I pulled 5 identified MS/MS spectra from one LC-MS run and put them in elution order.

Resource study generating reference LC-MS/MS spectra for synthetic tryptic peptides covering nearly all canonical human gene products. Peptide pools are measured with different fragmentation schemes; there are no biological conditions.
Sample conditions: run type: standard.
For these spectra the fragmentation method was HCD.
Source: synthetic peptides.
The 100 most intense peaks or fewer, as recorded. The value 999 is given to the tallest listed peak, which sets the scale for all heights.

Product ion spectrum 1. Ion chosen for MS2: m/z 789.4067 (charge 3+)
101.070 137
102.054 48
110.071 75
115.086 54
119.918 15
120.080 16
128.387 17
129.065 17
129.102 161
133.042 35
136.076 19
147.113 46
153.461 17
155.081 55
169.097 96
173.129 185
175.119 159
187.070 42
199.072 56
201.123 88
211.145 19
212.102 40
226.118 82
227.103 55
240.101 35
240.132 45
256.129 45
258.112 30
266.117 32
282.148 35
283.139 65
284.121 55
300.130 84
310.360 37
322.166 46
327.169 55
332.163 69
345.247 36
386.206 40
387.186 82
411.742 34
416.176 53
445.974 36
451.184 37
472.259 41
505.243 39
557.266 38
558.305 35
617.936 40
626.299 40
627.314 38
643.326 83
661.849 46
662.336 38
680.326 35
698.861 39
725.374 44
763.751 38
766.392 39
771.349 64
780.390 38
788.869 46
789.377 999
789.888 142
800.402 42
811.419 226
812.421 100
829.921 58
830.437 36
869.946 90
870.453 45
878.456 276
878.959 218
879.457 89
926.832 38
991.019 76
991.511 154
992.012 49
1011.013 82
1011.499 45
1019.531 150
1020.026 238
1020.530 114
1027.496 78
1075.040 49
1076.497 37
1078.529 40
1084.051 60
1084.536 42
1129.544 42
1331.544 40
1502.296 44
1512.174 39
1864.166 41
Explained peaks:
ion	m/z
y1	175.12
y5	643.33
y5^2	322.17
y7	811.42
y9	1027.50
y14^2	829.92
y15^2	878.46
y17^2	991.02
y18^2	1019.53
b2	201.12
b4	386.21
y5-17	626.30
y9-18^2	505.24
y15-17^2	869.95
y18-17^2	1011.01
y19-17^2	1075.04
b9-18^2	472.26
b12-17^2	661.85
a2	173.13
int(APA)	240.13
int(QGP)	283.14
int(PAY)	332.16
Q immonium	101.07
E immonium	102.05
H immonium	110.07
Y immonium	136.08
y7 isotope	812.42
y15-17^2 isotope	870.45
y15^2 isotope	878.96
y15^2 2nd isotope	879.46
y18^2 isotope	1020.03
y18^2 2nd isotope	1020.53
Candidate sequences: {"SLQGPQPPRHQLSEPAPAYHR": "probable"}
Formula: C104H160N34O30 | Measured neutral mass: 2365.198 Da

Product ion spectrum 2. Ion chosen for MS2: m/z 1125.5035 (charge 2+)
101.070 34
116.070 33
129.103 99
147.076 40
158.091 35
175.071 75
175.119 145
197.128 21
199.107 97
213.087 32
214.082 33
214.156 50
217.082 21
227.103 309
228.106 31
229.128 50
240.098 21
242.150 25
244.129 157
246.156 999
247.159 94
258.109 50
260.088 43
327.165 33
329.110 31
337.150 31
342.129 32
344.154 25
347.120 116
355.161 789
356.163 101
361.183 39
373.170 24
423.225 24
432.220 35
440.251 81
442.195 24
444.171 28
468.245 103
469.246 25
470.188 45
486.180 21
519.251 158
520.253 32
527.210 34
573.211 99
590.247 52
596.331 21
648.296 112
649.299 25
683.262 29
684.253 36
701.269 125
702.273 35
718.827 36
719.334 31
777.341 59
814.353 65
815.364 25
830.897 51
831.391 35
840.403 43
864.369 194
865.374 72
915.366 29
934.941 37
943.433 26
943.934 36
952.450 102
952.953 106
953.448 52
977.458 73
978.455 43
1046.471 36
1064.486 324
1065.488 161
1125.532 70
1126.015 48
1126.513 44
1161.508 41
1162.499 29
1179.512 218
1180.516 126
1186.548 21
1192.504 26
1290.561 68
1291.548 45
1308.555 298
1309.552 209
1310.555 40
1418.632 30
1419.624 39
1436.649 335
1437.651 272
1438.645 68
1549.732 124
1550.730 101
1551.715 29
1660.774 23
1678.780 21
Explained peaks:
ion	m/z
y1	175.12
y2	246.16
y3	361.18
y4	432.22
y5	519.25
y6	648.30
y7	777.34
y8	864.37
y9	977.46
y10	1064.49
y11	1179.51
y12	1308.56
y13	1436.65
y13^2	718.83
y14	1549.73
y17^2	952.45
b2	175.07
b4	347.12
b5	444.17
b6	573.21
b7	701.27
b8	814.35
y1-17	158.09
y2-17	229.13
y3-17	344.15
y10-18	1046.47
y11-18	1161.51
y13-18	1418.63
y13-17	1419.62
y15-17	1660.77
y17-17^2	943.93
b3-18	214.08
b4-18	329.11
b7-18	683.26
b7-17	684.25
a2	147.08
int(PE-28)	199.11
int(DP)	213.09
int(QI-28)	214.16
int(SE)	217.08
int(PE)	227.10
int(EQ-18)	240.10
int(QI)	242.15
int(EQ)	258.11
int(SGD)	260.09
int(PEQ-18)	337.15
int(DPE)	342.13
int(PEQ)	355.16
int(KED)	373.17
int(PEQI)	468.25
int(DPEQ)	470.19
Q immonium	101.07
int(PE) isotope	228.11
y2 isotope	247.16
int(PEQ) isotope	356.16
int(PEQI) isotope	469.25
y5 isotope	520.25
y6 isotope	649.30
b7 isotope	702.27
y13^2 isotope	719.33
y8 isotope	865.37
y17^2 isotope	952.95
y17^2 2nd isotope	953.45
y9 isotope	978.46
y10 isotope	1065.49
y11 isotope	1180.52
y12 isotope	1309.55
y12 2nd isotope	1310.56
y13 isotope	1437.65
y13 2nd isotope	1438.65
y14 isotope	1550.73
Candidate sequences: {"SSGDPEQIKEDSLSEESADAR": "secure"}
Formula: C89H144N26O42 | Measured neutral mass: 2248.992 Da

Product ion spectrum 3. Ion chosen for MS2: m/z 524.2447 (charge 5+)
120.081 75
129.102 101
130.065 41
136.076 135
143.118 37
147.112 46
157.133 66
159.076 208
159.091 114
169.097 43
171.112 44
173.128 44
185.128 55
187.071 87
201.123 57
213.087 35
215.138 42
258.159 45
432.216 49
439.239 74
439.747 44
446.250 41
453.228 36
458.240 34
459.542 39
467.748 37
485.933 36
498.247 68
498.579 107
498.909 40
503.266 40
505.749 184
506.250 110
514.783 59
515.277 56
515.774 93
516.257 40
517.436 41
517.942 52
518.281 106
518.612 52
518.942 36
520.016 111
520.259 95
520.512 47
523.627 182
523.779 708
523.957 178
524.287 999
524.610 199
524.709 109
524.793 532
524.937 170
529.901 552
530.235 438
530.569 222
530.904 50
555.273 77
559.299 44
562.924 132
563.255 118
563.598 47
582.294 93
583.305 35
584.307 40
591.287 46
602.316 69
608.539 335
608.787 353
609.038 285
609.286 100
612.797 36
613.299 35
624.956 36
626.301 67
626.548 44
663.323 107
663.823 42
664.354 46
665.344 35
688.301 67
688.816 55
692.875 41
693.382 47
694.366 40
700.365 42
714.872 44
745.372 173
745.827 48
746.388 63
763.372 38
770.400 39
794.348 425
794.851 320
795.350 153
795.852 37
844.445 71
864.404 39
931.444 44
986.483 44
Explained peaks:
ion	m/z
y10^2	688.30
y11^2	745.83
y12^2	794.35
y12^3	529.90
y13^3	562.92
y14^3	624.96
b2	187.07
b6	582.29
b7	745.37
b8	931.44
b10-18^2	555.27
b11-18^2	612.80
a2	159.08
int(AYWV)	520.26
Y immonium	136.08
W immonium	159.09
y12^3 isotope	530.24
y12^3 2nd isotope	530.57
y12^3 3rd isotope	530.90
y13^3 isotope	563.26
b11-18^2 isotope	613.30
y12^2 isotope	794.85
y12^2 2nd isotope	795.35
y12^2 3rd isotope	795.85
Candidate sequences: {"DAARPAYWVPDHEILHC[Carbamidomethyl]HNC[Carbamidomethyl]R": "probable"}
Formula: C113H165N37O32S2 | Measured neutral mass: 2616.187 Da

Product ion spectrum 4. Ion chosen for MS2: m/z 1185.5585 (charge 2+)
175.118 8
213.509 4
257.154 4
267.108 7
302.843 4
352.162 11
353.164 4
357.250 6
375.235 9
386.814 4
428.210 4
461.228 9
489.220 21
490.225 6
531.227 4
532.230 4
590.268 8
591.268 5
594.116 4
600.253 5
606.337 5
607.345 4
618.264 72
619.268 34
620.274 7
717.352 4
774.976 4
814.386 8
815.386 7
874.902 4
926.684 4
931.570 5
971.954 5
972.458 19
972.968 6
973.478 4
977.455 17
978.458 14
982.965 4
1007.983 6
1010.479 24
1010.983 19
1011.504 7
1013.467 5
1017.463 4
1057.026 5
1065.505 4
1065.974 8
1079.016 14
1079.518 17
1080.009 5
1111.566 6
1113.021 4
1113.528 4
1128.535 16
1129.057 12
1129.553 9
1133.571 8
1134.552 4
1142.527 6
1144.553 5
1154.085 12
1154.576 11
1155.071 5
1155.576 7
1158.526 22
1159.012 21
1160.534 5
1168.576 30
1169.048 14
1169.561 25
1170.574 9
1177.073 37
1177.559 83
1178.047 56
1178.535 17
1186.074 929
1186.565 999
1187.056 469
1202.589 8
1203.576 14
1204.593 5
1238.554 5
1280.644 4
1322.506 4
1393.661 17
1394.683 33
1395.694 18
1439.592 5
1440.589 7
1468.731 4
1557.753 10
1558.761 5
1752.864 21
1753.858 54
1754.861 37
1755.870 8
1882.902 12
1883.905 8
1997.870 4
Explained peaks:
ion	m/z
y1	175.12
y3	375.24
y10	1168.58
y12	1393.66
y15	1752.86
b3	352.16
b4	489.22
b5	618.26
b7	814.39
b8	977.46
b5-18	600.25
a4	461.23
a5	590.27
b3 isotope	353.16
b4 isotope	490.23
a5 isotope	591.27
b5 isotope	619.27
b5 2nd isotope	620.27
b7 isotope	815.39
b8 isotope	978.46
Candidate sequences: {"DVHHEPVYPQPPFSYSDLSR": "probable"}
Formula: C108H152N28O33 | Measured neutral mass: 2369.102 Da

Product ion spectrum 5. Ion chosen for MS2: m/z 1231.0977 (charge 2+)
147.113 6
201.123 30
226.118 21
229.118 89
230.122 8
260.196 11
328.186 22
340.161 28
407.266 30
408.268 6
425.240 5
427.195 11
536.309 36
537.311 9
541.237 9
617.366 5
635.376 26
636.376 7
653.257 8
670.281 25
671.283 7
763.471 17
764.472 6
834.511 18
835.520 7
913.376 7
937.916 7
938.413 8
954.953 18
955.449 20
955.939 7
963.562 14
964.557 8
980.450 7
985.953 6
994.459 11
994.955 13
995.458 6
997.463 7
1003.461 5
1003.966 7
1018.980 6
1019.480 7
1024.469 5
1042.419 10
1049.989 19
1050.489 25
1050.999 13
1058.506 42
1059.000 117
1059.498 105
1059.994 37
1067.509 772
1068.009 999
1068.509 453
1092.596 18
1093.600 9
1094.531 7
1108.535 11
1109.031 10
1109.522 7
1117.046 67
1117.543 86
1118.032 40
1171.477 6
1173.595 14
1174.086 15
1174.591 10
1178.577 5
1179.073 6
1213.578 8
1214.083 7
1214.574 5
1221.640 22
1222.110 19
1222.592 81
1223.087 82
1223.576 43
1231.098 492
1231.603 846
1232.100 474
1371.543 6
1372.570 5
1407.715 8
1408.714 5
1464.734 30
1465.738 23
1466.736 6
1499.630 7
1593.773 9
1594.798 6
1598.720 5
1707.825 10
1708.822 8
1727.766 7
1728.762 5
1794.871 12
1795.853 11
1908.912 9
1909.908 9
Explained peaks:
ion	m/z
y1	147.11
y2	260.20
y3	407.27
y4	536.31
y5	635.38
y6	763.47
y7	834.51
y8	963.56
y9	1092.60
y10	1221.64
y11	1407.72
y12	1464.73
y13	1593.77
y14	1707.83
y15	1794.87
y16	1908.91
y16^2	954.95
y17^2	1018.98
y18^2	1067.51
y19^2	1117.05
y20^2	1173.60
b2	229.12
b3	328.19
b4	425.24
b9	997.46
y5-18	617.37
y18-18^2	1058.51
y18-17^2	1059.00
y19-17^2	1108.54
a2	201.12
precursor-17^2	1222.59
precursor^2	1231.10
int(PQ)	226.12
int(PQN)	340.16
int(PQNS)	427.20
int(PQNSN)	541.24
int(PQNSNE)	670.28
b2 isotope	230.12
y3 isotope	408.27
y4 isotope	537.31
y5 isotope	636.38
int(PQNSNE) isotope	671.28
y6 isotope	764.47
y7 isotope	835.52
y16^2 isotope	955.45
y8 isotope	964.56
y17^2 isotope	1019.48
y18-17^2 isotope	1059.50
y18-17^2 2nd isotope	1059.99
y18^2 isotope	1068.01
y18^2 2nd isotope	1068.51
y9 isotope	1093.60
y19-17^2 isotope	1109.03
y19^2 isotope	1117.54
precursor-17^2 isotope	1223.09
precursor^2 isotope	1231.60
precursor^2 2nd isotope	1232.10
y11 isotope	1408.71
y12 isotope	1465.74
y12 2nd isotope	1466.74
y14 isotope	1708.82
y16 isotope	1909.91
Candidate sequences: {"DIVPQNSNEGWEEEAKVEFLK": "secure"}
Formula: C109H165N27O38 | Measured neutral mass: 2460.181 Da